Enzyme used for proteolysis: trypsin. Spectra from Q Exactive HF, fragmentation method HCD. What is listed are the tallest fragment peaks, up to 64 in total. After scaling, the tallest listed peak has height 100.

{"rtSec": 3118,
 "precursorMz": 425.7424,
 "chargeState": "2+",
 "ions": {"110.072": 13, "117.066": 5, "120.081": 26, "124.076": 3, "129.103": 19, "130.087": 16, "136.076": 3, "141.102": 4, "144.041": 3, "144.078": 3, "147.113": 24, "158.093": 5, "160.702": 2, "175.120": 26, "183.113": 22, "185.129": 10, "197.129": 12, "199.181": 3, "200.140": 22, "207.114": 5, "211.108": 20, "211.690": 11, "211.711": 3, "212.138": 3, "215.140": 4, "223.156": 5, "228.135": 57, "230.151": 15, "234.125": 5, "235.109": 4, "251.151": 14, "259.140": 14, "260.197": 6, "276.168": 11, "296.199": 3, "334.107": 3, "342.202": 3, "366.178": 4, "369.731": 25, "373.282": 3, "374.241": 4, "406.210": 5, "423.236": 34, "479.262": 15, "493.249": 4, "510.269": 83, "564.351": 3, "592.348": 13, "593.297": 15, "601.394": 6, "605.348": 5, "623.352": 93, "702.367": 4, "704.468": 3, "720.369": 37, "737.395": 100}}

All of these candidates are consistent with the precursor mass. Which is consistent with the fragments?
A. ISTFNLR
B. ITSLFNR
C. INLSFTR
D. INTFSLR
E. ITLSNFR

C: INLSFTR. A count of matched b and y ions gives 2 for A, 3 for B, 7 for C, 4 for D and 3 for E.

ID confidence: firm, 99%
Peaks accounted for:
- 120.081: Imm-F
- 158.093: y1-NH3+
- 175.120: y1+
- 200.140: a2+
- 207.114: int SF-CO
- 211.108: b2-NH3+
- 228.135: b2+
- 235.109: int SF
- 259.140: y2-NH3+
- 276.168: y2+
- 406.210: y3-NH3+
- 423.236: y3+
- 510.269: y4+
- 605.348: y5-H2O+
- 623.352: y5+
- 720.369: y6-NH3+
- 737.395: y6+